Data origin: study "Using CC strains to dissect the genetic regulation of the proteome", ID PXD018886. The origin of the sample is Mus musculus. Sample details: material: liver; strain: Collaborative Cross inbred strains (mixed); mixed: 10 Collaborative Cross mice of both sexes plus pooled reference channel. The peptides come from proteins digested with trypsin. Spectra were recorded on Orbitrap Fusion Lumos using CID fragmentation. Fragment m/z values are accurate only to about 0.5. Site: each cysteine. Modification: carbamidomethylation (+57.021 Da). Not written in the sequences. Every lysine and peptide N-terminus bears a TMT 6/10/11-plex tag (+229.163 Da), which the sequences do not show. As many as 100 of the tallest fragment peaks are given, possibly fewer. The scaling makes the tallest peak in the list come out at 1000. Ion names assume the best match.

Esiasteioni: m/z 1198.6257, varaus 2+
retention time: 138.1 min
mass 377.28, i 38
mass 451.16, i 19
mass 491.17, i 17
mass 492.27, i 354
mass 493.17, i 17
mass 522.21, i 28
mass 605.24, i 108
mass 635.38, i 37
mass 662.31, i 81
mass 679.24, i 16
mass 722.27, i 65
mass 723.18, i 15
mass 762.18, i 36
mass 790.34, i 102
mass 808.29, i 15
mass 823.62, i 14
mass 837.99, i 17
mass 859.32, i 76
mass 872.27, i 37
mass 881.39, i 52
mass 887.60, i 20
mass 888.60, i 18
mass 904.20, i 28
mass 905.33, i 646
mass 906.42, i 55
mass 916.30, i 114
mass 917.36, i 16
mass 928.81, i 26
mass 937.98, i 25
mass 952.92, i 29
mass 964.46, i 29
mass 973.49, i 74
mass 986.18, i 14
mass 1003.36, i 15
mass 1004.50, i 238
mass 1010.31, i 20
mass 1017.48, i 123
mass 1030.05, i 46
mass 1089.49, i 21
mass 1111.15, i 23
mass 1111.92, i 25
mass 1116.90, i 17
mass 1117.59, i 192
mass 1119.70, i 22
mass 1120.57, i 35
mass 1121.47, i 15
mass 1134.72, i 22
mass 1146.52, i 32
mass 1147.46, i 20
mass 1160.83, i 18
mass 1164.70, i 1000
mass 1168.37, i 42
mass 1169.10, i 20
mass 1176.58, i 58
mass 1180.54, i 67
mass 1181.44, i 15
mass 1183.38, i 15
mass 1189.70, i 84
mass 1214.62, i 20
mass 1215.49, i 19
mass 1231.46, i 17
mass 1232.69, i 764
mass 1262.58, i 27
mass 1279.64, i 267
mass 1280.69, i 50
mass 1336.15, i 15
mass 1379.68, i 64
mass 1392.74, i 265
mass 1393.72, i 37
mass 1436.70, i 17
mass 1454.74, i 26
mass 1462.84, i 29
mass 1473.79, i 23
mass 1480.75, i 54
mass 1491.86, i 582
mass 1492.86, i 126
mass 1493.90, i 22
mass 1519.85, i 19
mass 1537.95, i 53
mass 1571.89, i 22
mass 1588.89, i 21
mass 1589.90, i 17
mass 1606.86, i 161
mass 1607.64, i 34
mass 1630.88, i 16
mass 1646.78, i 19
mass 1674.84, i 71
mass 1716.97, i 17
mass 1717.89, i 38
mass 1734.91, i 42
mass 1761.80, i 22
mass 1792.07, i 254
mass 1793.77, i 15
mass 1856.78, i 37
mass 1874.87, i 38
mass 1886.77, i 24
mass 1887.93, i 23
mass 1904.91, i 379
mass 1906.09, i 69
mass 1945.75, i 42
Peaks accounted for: {"y4": 522.21, "y5": 635.38, "y6": 722.27, "y7": 859.32, "y8": 916.30, "y9": 1017.48, "y10": 1164.70, "y11": 1279.64, "y12": 1392.74, "y13": 1491.86, "y14": 1606.86, "y15": 1734.91, "y16": 1792.07, "y17": 1904.91, "b1": 377.28, "b2": 492.27, "b3": 605.24, "b4": 662.31, "b5": 790.34, "b6": 905.33, "b7": 1004.50, "b8": 1117.59, "b9": 1232.69, "b10": 1379.68, "b11": 1480.75, "b12": 1537.95, "b13": 1674.84, "b14": 1761.80, "b15": 1874.87, "y10-H2O": 1146.52, "y11-NH3": 1262.58, "y13-H2O": 1473.79, "y14-H2O": 1588.89, "y15-NH3": 1717.89, "b9-H2O": 1214.62, "b11-H2O": 1462.84, "b15-H2O": 1856.78, "a8": 1089.49, "parent-H2O++": 1189.70, "b2 isotope": 493.17, "y6 isotope": 723.18, "b6 isotope": 906.42, "y8 isotope": 917.36, "y10-H2O isotope": 1147.46, "y11 isotope": 1280.69, "y12 isotope": 1393.72, "y13 isotope": 1492.86, "y17 isotope": 1906.09}
Likeliest peptide: FDLGQDVIDFTGHSLALYR (prob. 99%)
Modified residues: only the fixed ones | Calculated monoisotopic mass: 2395.2375 Da | Backbone bonds with an ion: 15 of 18 | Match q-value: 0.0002 | Species: Mus musculus | Neutral mass: 2395.237 Da | Order not fixed by the main ion series: A16-R19